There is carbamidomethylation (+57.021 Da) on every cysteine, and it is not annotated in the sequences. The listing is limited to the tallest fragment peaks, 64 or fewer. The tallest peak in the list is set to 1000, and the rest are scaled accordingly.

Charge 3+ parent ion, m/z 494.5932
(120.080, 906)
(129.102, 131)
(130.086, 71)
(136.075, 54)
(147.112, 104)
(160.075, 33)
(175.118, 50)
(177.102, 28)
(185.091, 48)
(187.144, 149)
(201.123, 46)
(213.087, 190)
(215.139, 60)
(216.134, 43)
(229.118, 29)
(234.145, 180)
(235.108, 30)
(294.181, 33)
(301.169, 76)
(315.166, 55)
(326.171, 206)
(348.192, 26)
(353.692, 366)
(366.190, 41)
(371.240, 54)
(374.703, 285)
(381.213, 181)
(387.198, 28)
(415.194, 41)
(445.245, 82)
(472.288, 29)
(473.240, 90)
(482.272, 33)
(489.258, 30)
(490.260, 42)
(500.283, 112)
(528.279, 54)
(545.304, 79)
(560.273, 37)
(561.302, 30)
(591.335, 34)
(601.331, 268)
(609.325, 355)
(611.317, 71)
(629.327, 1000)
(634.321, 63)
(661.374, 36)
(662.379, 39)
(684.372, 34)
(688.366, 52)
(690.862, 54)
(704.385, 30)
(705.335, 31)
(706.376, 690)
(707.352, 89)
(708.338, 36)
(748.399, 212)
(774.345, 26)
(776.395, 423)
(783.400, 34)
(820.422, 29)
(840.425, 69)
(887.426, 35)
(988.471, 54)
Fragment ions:
m/z 147.11: y1
m/z 234.15: y2
m/z 381.21: y3
m/z 609.33: y5
m/z 706.38: y6
m/z 353.69: y6++
m/z 634.32: y10++
m/z 690.86: y11++
m/z 215.14: b2
m/z 371.24: b3
m/z 500.28: b4
m/z 629.33: b5
m/z 315.17: b5++
m/z 776.40: b6
m/z 988.47: b8
m/z 129.10: y1-H2O
m/z 130.09: y1-NH3
m/z 216.13: y2-H2O
m/z 688.37: y6-H2O
m/z 482.27: b4-H2O
m/z 611.32: b5-H2O
m/z 187.14: a2
m/z 472.29: a4
m/z 601.33: a5
m/z 748.40: a6
m/z 185.09: int PD-CO
m/z 201.12: int DL-CO
m/z 213.09: int PD
m/z 229.12: int DL
m/z 235.11: int FS
m/z 326.17: int PDL
m/z 348.19: int LFS
m/z 415.19: int REE
m/z 473.24: int FPDL
m/z 528.28: int LREE
m/z 560.27: int PDLFS
m/z 120.08: imm F
Top candidate: TLREEFPDLFSK
Assignment confidence: almost certain
Modified residues: none
Formula: C68H104N16O21
Precursor mass error: +1.1 ppm
Matched intensity: 82%
Cleavages seen: 11 of 11
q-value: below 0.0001
Protein: Uncharacterized protein (KIW84_045355, A0A9D4XNM3)
Position in protein: 106-117
Protein's organism: Pisum sativum
Precursor neutral mass: 1480.758 Da
Order taken from the database: none

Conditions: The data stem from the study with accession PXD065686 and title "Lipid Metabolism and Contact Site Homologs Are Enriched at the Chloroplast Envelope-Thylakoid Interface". The specimen is from Lathyrus oleraceus. Experimental condition: material: chloroplast membrane fraction; extract: sucrose gradient membrane fraction, in-gel tryptic digest. Cleavage enzyme: trypsin. Data acquired on Orbitrap Eclipse.